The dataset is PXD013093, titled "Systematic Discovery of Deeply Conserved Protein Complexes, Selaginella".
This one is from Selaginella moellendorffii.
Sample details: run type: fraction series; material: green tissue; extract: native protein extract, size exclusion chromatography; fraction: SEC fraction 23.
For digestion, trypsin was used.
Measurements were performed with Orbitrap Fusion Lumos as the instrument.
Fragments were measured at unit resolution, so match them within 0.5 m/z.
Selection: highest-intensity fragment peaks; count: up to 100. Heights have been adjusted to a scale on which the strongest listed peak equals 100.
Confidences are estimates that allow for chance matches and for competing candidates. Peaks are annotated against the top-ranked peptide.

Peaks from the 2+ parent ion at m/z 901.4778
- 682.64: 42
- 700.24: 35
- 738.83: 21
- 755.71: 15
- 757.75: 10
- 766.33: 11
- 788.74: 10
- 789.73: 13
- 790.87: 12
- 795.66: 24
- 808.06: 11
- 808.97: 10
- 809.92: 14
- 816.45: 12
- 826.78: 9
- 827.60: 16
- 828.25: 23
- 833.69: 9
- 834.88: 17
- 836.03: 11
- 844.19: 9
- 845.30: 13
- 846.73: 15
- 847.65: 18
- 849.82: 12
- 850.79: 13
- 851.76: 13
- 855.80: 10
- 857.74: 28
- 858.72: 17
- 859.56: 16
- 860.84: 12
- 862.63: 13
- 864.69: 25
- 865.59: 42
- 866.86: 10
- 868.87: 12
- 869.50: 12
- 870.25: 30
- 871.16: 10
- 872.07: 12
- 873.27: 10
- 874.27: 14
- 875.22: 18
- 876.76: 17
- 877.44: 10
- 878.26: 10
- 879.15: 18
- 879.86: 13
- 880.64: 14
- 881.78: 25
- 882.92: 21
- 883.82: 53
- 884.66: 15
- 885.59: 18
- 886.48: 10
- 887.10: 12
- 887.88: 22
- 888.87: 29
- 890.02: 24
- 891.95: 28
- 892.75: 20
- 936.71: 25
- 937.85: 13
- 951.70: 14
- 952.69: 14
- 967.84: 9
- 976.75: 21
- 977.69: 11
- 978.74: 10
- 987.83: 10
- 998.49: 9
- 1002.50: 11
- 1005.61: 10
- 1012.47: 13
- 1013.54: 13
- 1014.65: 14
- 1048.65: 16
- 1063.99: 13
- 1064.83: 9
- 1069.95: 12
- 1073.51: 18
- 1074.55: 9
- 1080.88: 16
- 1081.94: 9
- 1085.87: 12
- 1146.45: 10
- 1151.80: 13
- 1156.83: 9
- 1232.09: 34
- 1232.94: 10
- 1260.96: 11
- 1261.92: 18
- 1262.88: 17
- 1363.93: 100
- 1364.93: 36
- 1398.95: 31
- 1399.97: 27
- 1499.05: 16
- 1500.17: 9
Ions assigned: y11^2 682.64, y8 1014.65, y11 1363.93, y11 iso1 1364.93
Likeliest peptide: IVIIPDHYIFTADER, 99%
Mods: none; Elemental formula: C84H128N20O24; Calculated monoisotopic mass: 1800.9410 Da; Backbone bonds with an ion: 2 of 14; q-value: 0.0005; Observed mass: 1800.941 Da; Order not fixed by the main ion series: I1-I4, P5-H7, Y8-R15